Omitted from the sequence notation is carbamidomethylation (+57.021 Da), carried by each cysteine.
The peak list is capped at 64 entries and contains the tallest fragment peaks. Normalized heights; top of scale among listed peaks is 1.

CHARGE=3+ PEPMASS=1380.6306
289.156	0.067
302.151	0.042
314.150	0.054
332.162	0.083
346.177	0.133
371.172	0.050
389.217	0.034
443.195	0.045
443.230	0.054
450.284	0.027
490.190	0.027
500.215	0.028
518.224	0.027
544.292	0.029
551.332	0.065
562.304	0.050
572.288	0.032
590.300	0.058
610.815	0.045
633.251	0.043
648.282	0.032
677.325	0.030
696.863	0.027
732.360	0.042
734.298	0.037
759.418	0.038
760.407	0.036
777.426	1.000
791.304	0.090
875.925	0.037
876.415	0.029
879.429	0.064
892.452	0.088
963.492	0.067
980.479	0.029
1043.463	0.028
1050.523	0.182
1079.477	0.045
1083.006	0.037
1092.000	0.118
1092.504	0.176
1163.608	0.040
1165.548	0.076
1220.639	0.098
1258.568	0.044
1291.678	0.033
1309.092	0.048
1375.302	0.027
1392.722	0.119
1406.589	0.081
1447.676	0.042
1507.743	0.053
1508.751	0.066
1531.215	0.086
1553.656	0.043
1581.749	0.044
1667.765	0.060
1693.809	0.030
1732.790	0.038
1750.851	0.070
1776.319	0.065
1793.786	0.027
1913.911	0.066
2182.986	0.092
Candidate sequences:
#1 [+27.9949]-FLGPFSEGDTPAYLTGEFPGDYGWDTAGLSADPETFKR, very likely
Intensity explained: 81% | Cleavages seen: 26 of 37 | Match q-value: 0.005 | Neutral mass: 4138.870 Da | Stretches of unproven order: F1-L2, G8-D9, P11-L14, G16-E17, P19-D21, P33-E34, F36-R38
Labelled peaks: b2 = 289.156 | GPF internal = 302.151 | PFS-H2O internal = 314.150 | PFS internal = 332.162 | b3 = 346.177 | y6++ = 389.217 | b4 = 443.230 | y3 = 450.284 | PFSEG internal = 518.224 | y4 = 551.332 | a5 = 562.304 | b5-H2O = 572.288 | b5 = 590.300 | y11++ = 610.815 | PFSEGD internal = 633.251 | b6 = 677.325 | y13++ = 696.863 | y6-H2O = 759.418 | y6-NH3 = 760.407 | y6 = 777.426 | y16++ = 875.925 | y7 = 892.452 | y8 = 963.492 | y9 = 1050.523 | b10 = 1079.477 | y20-H2O++ = 1083.006 | y20++ = 1092.000 | y20++ 13C = 1092.504 | y10 = 1163.608 | y21++ = 1165.548 | y11 = 1220.639 | y23++ = 1258.568 | y12 = 1291.678 | y24++ = 1309.092 | y13 = 1392.722 | y14 = 1507.743 | y14 13C = 1508.751 | y28++ = 1531.215 | y29++ = 1581.749 | y31++ = 1667.765 | y15 = 1693.809 | y16 = 1750.851 | y17 = 1913.911 | y20 = 2182.986

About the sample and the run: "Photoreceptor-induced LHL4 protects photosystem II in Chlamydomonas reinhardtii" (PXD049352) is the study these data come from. Organism(s): Chlamydomonas reinhardtii. Cleaved with trypsin. Tandem mass spectra were obtained on Orbitrap Exploris 480.